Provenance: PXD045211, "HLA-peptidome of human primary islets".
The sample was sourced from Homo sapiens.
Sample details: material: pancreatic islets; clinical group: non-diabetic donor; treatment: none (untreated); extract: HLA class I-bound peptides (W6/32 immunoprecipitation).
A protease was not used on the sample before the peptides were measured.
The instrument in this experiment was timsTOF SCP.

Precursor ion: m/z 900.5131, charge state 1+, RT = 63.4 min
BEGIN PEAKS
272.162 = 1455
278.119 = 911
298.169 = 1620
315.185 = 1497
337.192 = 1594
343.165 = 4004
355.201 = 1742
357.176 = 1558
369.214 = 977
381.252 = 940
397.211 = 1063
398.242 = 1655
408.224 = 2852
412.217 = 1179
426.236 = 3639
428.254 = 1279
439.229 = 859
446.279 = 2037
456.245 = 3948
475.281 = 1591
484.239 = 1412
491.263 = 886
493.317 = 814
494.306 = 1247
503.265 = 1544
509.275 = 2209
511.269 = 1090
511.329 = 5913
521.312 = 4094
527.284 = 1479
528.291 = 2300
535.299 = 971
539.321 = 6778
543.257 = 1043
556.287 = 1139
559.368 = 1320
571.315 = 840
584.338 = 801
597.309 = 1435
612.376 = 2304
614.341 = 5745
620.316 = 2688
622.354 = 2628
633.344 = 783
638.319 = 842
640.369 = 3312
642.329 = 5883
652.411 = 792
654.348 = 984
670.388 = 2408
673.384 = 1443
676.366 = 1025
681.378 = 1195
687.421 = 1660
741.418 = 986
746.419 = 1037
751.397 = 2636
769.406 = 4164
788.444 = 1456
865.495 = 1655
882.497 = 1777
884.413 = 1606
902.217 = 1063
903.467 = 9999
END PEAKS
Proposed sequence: GPLSALTEL (confidence 98%)
Mods: none
Chemical formula: C40H69N9O14
Error: +10.5 ppm
Intensity explained: 41%
Bonds covered: 7 of 8
Protein: Vesicle transport protein SEC20 (BNIP1, Q12981)
Protein's organism: Homo sapiens
Residues the ladder does not order: G1-P2
Fragment annotation: 475.28 [y4]; 633.34 [y6]; 746.42 [y7]; 355.20 [b4]; 426.24 [b5]; 539.32 [b6]; 640.37 [b7]; 769.41 [b8]; 528.29 [y5-H2O]; 337.19 [b4-H2O]; 408.22 [b5-H2O]; 521.31 [b6-H2O]; 622.35 [b7-H2O]; 751.40 [b8-H2O]; 398.24 [a5]; 511.33 [a6]; 612.38 [a7]; 741.42 [a8]; 882.50 [prec-H2O]; 272.16 [internal LSA]; 369.21 [internal PLSA]